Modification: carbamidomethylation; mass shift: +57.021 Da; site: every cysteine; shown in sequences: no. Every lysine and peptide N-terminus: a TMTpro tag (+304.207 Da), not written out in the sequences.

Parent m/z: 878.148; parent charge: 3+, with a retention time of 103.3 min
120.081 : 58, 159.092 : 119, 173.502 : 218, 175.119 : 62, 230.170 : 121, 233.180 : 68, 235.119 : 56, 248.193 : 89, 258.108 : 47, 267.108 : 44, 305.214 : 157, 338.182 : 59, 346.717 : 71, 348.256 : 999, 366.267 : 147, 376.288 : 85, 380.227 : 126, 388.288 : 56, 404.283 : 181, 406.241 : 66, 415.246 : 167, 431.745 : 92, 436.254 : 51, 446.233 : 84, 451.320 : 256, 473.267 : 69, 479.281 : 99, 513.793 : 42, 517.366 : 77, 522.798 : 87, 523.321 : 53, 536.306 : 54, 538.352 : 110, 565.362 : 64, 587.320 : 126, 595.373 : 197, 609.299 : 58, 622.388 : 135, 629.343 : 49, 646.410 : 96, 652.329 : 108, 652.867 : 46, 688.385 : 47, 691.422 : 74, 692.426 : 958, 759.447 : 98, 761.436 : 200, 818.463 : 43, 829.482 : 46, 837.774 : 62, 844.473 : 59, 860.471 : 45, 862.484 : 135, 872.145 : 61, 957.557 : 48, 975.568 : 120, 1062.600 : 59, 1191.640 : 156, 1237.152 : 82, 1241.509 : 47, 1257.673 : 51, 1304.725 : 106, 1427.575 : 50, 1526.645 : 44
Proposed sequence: VLEDTLSELAEGLEHPGSK
Match probability: 0.99
Mods: only the fixed ones
Chemical formula: C103[13C]14H192N24[15N]4O39
Intensity explained: 49%
Backbone bonds with an ion: 16 of 18
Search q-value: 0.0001
Source protein: Calcineurin-binding protein cabin-1 (Cabin1, O88480)
Position in protein: 1659-1677
Species: Rattus norvegicus
Precursor neutral mass: 2631.422 Da
Stretches of unproven order: E11-G12, L13-E14
Fragment annotation:
120.081 : 58 "n/a", 159.092 : 119 "n/a", 173.502 : 218 "n/a", 175.119 : 62 "n/a", 230.170 : 121 "n/a", 233.180 : 68 "n/a", 235.119 : 56 "internal-HP", 248.193 : 89 "n/a", 258.108 : 47 "internal-AEG", 267.108 : 44 "internal-EH", 305.214 : 157 "intact tag", 338.182 : 59 "n/a", 346.717 : 71 "y4++", 348.256 : 999 "n/a", 366.267 : 147 "n/a", 376.288 : 85 "a1", 380.227 : 126 "n/a", 388.288 : 56 "n/a", 404.283 : 181 "b1", 406.241 : 66 "y5-H2O++", 415.246 : 167 "y5++", 431.745 : 92 "n/a", 436.254 : 51 "n/a", 446.233 : 84 "n/a", 451.320 : 256 "y1", 473.267 : 69 "n/a", 479.281 : 99 "n/a", 513.793 : 42 "n/a", 517.366 : 77 "b2", 522.798 : 87 "n/a", 523.321 : 53 "n/a", 536.306 : 54 "y7++", 538.352 : 110 "y2", 565.362 : 64 "n/a", 587.320 : 126 "n/a", 595.373 : 197 "y3", 609.299 : 58 "n/a", 622.388 : 135 "n/a", 629.343 : 49 "y9++", 646.410 : 96 "b3", 652.329 : 108 "n/a", 652.867 : 46 "n/a", 688.385 : 47 "n/a", 691.422 : 74 "n/a", 692.426 : 958 "y4", 759.447 : 98 "n/a", 761.436 : 200 "b4", 818.463 : 43 "n/a", 829.482 : 46 "y5", 837.774 : 62 "n/a", 844.473 : 59 "b5-H2O", 860.471 : 45 "n/a", 862.484 : 135 "b5", 872.145 : 61 "p-H2O+++", 957.557 : 48 "b6-H2O", 975.568 : 120 "b6", 1062.600 : 59 "b7", 1191.640 : 156 "b8", 1237.152 : 82 "n/a", 1241.509 : 47 "n/a", 1257.673 : 51 "y9", 1304.725 : 106 "b9", 1427.575 : 50 "n/a", 1526.645 : 44 "n/a"
Another precursor seems to contribute: AFVHWYVGEGMEEGEFSEAR/3 at m/z 878.74, with 175.119 y1 | 523.321 b2 | 609.299 y5 | 622.388 b3 | 759.447 b4 | 1241.509 y11 | 1427.575 y13 | 1526.645 y14

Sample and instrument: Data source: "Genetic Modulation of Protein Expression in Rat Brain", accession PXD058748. In terms of species, the sample is from Rattus norvegicus. Conditions of this sample: material: whole brain. The protein sample was treated with trypsin for digestion. Measured on Orbitrap Fusion (HCD).